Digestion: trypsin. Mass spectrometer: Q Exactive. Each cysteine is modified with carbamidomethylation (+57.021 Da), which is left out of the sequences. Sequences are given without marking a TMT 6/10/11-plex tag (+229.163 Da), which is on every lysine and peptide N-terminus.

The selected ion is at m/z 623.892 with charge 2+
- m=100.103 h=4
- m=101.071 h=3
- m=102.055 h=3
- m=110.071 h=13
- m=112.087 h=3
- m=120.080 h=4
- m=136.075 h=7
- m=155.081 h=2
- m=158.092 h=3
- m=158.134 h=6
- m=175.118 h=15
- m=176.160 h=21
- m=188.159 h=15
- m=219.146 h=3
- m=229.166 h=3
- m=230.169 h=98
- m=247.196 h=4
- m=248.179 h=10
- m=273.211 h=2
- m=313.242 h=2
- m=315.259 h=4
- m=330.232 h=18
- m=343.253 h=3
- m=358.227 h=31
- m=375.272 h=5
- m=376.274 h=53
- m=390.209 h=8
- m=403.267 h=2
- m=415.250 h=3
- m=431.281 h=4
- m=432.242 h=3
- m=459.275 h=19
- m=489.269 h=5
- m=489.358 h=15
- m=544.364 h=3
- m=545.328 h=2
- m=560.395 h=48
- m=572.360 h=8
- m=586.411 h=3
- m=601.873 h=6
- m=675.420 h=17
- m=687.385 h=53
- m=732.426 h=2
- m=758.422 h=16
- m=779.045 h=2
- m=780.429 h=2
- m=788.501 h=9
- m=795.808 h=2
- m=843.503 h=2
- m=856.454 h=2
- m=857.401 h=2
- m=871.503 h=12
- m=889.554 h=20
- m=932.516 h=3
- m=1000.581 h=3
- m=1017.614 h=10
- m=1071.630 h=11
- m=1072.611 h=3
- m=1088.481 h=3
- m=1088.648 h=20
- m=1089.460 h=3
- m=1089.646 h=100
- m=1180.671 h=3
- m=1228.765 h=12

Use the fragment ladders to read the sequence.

Precursor (2+) at m/z 623.892: neutral mass 1245.769 Da.

y series from the C-terminal end, starting value H2O + H+ (19.018):
y1 376.274: +357.256 = K(+229.16)
y2 489.358: +113.084 = L/I
y3 560.395: +71.037 = A
y4 675.420: +115.025 = D
y5 788.501: +113.081 = L/I
y6 889.554: +101.053 = T
Between the last y ion and the whole peptide (MH+): 357.22 = Q with the terminal +229.16

With a proton (1.007) as the starting point, the b ladder from the N-terminus reads:
b1 358.227: +357.220 = Q with the terminal +229.16
b2 459.275: +101.048 = T
b3 572.360: +113.085 = L/I
b4 687.385: +115.025 = D
b5 758.422: +71.037 = A
b6 871.503: +113.081 = L/I
Interval from the last b ion to the full peptide (MH+ less H2O): 357.26 = K(+229.16)

Peptide: QTLDALK | calculated mass: 1245.770 Da. These steps cannot tell L from I.

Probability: 0.99
Explained peaks: {"imm. Q": 101.071, "cleaved tag": 230.169, "a1": 330.232, "b1": 358.227, "y1": 376.274, "a2": 431.281, "b2": 459.275, "y2": 489.358, "a3": 544.364, "y3": 560.395, "b3": 572.360, "y4": 675.420, "b4": 687.385, "b5": 758.422, "y5": 788.501, "b6": 871.503, "y6": 889.554}